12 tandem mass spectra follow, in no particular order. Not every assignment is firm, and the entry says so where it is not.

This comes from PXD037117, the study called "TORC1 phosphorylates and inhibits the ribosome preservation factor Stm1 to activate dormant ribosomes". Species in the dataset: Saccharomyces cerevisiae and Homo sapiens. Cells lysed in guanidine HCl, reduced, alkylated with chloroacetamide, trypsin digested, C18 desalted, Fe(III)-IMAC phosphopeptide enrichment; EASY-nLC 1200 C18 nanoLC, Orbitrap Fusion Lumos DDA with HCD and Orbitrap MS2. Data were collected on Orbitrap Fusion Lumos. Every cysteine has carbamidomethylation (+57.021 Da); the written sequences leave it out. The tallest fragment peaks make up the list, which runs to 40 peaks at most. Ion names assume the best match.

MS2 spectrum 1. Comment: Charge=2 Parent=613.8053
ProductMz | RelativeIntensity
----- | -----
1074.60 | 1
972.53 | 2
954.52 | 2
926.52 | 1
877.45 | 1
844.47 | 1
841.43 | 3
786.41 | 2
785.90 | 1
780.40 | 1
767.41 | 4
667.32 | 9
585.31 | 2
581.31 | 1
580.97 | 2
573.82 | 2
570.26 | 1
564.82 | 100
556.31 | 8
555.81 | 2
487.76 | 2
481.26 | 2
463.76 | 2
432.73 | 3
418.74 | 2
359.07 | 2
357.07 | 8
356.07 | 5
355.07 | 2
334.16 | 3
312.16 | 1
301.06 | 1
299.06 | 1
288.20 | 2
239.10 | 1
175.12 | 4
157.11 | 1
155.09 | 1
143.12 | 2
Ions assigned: y1 175.12; y2 288.20; y1-H2O 157.11; y7-H3PO4 844.47; y8-H3PO4 972.53; b7-H3PO4 841.43; b8-H3PO4 954.52; prec-H3PO4++ 564.82
Peptide matches:
#1 RQWTSLS(ph)LR (40%)
#2 RQWTS(ph)LSLR (35%)
#3 RQWT(ph)SLSLR (20%)

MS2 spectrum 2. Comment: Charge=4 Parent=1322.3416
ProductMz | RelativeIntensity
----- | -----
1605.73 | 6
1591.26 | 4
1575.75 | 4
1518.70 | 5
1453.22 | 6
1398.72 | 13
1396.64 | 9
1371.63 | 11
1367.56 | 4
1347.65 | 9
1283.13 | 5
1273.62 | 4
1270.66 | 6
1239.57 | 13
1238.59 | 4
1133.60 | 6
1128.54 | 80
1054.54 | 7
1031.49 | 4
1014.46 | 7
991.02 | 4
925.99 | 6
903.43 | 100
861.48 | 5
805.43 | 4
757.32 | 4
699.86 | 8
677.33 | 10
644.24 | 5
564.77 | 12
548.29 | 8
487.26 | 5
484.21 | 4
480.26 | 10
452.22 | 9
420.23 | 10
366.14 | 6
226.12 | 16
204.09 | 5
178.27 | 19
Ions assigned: nothing assigned
Peptide matches: unknown

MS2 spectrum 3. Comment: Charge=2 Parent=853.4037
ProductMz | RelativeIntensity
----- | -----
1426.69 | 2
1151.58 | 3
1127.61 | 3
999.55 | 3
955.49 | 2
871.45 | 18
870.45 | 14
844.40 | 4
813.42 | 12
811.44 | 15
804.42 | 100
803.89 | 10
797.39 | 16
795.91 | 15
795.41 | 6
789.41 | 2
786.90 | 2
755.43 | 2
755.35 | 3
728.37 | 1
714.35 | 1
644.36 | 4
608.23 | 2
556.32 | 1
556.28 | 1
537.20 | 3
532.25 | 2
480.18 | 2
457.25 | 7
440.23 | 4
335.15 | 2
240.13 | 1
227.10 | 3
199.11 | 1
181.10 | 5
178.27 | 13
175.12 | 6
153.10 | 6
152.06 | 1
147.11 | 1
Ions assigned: nothing assigned
Peptide matches: unknown

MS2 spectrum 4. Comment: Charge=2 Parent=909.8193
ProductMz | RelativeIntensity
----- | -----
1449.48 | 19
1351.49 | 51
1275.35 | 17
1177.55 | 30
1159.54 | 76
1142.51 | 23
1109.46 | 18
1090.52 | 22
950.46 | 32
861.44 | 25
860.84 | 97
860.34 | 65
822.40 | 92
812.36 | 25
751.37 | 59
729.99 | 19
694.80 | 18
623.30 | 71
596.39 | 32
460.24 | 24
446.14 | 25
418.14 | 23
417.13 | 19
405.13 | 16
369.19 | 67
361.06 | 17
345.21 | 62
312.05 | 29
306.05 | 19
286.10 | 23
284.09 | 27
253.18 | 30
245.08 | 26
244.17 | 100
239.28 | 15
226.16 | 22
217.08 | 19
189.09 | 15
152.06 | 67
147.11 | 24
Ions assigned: y1 147.11; y2 244.17; y3 345.21; y4 460.24; y5 623.30; y6 751.37; y7 822.40; y8 950.46; b2 217.08; y2-H2O 226.16; y10-H3PO4 1090.52; y11-H3PO4 1177.55; b3-H3PO4 286.10; b4-H3PO4 446.14; a2 189.09
Peptide matches:
#1 TDS(ph)CSS(ph)AQAQYDTPK (85%)
#2 TDS(ph)CS(ph)SAQAQYDTPK (10%)
Precursor mass error: +1.3 ppm

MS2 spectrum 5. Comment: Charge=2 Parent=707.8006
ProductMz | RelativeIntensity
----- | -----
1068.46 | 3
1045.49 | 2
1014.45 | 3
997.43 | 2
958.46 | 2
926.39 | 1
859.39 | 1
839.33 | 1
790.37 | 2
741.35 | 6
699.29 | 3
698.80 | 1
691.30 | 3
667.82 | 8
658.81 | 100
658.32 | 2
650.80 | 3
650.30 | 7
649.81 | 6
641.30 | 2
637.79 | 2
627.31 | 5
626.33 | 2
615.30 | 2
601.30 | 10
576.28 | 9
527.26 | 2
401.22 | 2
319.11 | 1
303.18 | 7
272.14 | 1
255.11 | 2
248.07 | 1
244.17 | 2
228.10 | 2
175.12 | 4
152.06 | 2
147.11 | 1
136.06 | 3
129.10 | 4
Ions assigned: y1 175.12; y2 303.18; y5 576.28; y6 691.30; y7 790.37; b2 272.14; b7 839.33; y8-H3PO4 859.39; y9-H3PO4 958.46; y10-H3PO4 1045.49; y11-H3PO4++ 601.30; b2-NH3 255.11; b5-H3PO4 527.26; b6-H3PO4 626.33; b7-H3PO4 741.35; b10-H3PO4 1014.45; prec-H3PO4++ 658.81; prec-H2O++ 698.80; prec-NH3++ 699.29
Peptide matches:
#1 DRSVS(ph)VDSGEQR (90%)
#2 DRS(ph)VSVDSGEQR (10%)
Precursor mass error: -1.3 ppm

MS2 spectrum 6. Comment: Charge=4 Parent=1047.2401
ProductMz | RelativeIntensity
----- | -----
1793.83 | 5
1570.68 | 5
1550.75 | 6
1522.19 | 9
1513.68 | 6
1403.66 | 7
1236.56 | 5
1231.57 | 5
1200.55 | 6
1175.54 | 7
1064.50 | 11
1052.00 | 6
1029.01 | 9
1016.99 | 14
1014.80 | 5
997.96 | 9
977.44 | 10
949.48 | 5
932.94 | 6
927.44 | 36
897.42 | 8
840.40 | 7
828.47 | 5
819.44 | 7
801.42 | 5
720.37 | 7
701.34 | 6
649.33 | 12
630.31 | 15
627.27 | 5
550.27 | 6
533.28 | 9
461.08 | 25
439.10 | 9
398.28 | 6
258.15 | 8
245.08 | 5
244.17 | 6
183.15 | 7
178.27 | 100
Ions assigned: nothing assigned
Peptide matches: no reliable match

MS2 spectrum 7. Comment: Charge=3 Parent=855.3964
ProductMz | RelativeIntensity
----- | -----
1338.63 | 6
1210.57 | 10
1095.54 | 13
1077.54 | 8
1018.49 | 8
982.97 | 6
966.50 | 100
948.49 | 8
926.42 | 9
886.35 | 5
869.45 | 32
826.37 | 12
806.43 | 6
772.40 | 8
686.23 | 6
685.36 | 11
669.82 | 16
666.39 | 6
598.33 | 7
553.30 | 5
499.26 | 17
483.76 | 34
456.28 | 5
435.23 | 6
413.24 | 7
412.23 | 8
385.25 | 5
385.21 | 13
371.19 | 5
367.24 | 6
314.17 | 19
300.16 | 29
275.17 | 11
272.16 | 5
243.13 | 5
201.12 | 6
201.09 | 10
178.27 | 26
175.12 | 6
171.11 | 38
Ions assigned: y3 275.17; y4 412.23; y5 499.26; y6 598.33; y7 685.36; y8 772.40; y9 869.45; y9++ 435.23; y10 966.50; y10++ 483.76; y11 1095.54; y12 1210.57; b2 171.11; b3 300.16; b4 413.24; y2-NH3 201.12; y10-H2O 948.49; y11-H2O 1077.54; b7-H3PO4 666.39; a3 272.16; a4 385.25; internal-AE 201.09; internal-EL 243.13; internal-AEL 314.17; internal-PSSV 371.19; internal-AELA 385.21
Peptide matches:
#1 VAELALS(ph)LSSTSDDEPPSSVSHGAK (25%)
#2 VAELALSLSS(ph)TSDDEPPSSVSHGAK (20%)
#3 VAELALSLSSTS(ph)DDEPPSSVSHGAK (20%)
#4 VAELALSLS(ph)STSDDEPPSSVSHGAK (20%)

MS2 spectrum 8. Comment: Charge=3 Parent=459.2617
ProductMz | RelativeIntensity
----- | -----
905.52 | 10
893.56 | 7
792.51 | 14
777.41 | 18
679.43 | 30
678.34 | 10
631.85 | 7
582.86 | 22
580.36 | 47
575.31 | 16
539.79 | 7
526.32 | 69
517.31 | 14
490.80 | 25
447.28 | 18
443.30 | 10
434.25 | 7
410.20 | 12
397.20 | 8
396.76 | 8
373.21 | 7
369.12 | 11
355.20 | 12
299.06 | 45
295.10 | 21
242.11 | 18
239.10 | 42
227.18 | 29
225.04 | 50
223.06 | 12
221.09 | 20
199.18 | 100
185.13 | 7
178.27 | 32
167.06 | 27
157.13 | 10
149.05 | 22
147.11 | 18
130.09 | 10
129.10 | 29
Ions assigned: y1 147.11; y5 678.34; y6 777.41; y9++ 539.79; y10++ 575.31; y11++ 631.85; b2 227.18; y1-H2O 129.10; y1-NH3 130.09; y4-H3PO4 443.30; y5-H3PO4 580.36; y6-H3PO4 679.43; y7-H3PO4 792.51; y7-H3PO4++ 396.76; y8-H3PO4 893.56; y8-H3PO4++ 447.28; y9-H3PO4++ 490.80; y10-H3PO4++ 526.32; y11-H3PO4++ 582.86; a2 199.18; internal-LA-CO 157.13; internal-LA 185.13; internal-LAST 373.21
Peptide matches:
#1 LLASTLVHS(ph)VKK (99%)
Precursor mass error: -0.2 ppm

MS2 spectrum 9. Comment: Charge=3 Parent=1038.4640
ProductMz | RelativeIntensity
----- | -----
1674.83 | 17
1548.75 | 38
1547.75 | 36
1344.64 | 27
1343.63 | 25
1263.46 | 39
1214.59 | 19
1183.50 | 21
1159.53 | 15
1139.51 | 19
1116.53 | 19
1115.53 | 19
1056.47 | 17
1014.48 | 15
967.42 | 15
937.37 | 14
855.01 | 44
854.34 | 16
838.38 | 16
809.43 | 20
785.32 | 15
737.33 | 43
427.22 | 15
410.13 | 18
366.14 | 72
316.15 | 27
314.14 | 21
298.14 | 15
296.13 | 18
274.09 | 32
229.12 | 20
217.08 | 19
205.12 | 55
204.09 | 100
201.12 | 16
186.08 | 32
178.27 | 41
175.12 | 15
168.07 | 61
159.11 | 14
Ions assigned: nothing assigned
Peptide matches: unknown

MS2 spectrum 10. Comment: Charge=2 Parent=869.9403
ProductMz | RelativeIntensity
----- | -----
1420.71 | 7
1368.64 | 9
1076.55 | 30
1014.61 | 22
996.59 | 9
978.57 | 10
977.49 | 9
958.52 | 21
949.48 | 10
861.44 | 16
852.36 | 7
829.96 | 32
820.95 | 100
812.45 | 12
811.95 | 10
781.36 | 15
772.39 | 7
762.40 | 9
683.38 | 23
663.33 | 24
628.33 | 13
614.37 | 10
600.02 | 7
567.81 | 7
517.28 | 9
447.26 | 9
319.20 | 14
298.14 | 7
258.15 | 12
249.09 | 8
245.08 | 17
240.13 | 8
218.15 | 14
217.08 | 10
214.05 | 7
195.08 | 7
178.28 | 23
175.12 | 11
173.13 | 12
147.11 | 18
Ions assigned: y1 147.11; y2 218.15; y3 319.20; y4 447.26; y6 663.33; y7 762.40; y9 958.52; y12 1368.64; b3 258.15; b6 614.37; b7 781.36; b9 977.49; b10 1076.55; b3-H2O 240.13; b7-H3PO4 683.38; b10-H3PO4 978.57; a2 173.13; a9 949.48; prec-H3PO4++ 820.95; internal-SE 217.08
Peptide matches:
#1 SLGLSRS(ph)PVVSEQTAK (98%)
Precursor mass error: -0.1 ppm

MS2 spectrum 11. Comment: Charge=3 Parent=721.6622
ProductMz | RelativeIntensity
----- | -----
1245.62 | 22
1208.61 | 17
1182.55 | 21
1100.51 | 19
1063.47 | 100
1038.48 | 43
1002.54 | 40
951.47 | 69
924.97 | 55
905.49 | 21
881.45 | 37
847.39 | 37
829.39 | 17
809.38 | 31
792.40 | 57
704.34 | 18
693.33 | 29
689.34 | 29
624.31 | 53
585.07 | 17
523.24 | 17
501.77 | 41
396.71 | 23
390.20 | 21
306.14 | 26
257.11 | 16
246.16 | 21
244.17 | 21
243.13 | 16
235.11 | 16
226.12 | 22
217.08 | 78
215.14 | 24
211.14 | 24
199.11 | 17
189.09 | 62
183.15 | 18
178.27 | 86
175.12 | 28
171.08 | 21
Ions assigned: y3 390.20; y5 624.31; y9 1100.51; y17++ 1038.48; b2 217.08; b6 704.34; b9 1063.47; y6-H3PO4 693.33; y7-H3PO4 792.40; y7-H3PO4++ 396.71; y8-H3PO4 905.49; y9-H3PO4 1002.54; y9-H3PO4++ 501.77; y15-H3PO4++ 881.45; y16-H3PO4++ 924.97; b9-H2O++ 523.24; a2 189.09; internal-PL-CO 183.15; internal-PL 211.14
Peptide matches:
#1 SESPFRETEPLVS(ph)PHQDK (99%)
Precursor mass error: -1.6 ppm

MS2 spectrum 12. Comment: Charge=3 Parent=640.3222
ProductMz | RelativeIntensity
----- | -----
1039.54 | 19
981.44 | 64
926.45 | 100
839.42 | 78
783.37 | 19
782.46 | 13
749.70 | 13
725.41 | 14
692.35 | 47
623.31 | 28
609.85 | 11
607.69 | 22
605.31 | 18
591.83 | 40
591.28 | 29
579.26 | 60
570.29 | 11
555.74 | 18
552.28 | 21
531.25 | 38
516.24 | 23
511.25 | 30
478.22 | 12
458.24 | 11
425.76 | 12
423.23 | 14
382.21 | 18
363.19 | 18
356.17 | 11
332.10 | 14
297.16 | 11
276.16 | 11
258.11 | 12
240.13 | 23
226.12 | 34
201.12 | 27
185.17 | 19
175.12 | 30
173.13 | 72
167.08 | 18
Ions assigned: y2 276.16; y3 363.19; y4 478.22; y5 579.26; y6 692.35; y7 839.42; y8 926.45; y9 1039.54; b2-NH3 240.13; b7-H3PO4 782.46; b10-H2O++ 605.31
Peptide matches:
#1 KQKS(ph)LTNLSFLTDSEK (75%)
#2 KQKSLT(ph)NLSFLTDSEK (25%)